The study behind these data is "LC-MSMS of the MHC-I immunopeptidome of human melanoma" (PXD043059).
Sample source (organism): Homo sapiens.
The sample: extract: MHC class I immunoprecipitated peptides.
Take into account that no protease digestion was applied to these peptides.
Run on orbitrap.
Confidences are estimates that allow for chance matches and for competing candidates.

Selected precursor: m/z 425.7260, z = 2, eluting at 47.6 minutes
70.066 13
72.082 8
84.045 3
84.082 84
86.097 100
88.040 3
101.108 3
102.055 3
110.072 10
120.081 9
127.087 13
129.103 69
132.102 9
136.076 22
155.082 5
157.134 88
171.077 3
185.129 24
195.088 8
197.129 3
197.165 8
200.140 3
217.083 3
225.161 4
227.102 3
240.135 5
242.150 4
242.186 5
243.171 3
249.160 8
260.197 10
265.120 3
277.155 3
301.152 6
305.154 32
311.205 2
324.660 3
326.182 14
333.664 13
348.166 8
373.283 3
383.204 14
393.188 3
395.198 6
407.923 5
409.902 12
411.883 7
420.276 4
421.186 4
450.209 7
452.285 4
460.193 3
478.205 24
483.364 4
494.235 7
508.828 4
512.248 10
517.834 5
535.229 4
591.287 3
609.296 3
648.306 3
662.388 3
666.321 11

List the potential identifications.
ALGPEGHGI, 99%

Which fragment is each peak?
y1 (132.102) | y3 (326.182) | y4 (383.204) | y5 (512.248) | y6 (609.296) | y6^2 (305.154) | y7 (666.321) | y7^2 (333.664) | b2 (185.129) | b3 (242.150) | y5-H2O (494.235) | y6-H2O (591.287) | y7-H2O (648.306) | y7-H2O^2 (324.660) | a2 (157.134) | int(GP-CO) (127.087) | int(GP) (155.082) | int(GH) (195.088) | int(PE) (227.102) | int(PEGH) (421.186) | int(PEGHG) (478.205) | immonium P (70.066) | immonium E-H2O (84.045) | immonium L/I (86.097) | immonium E (102.055) | immonium H (110.072)

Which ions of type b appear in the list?
b2 and b3.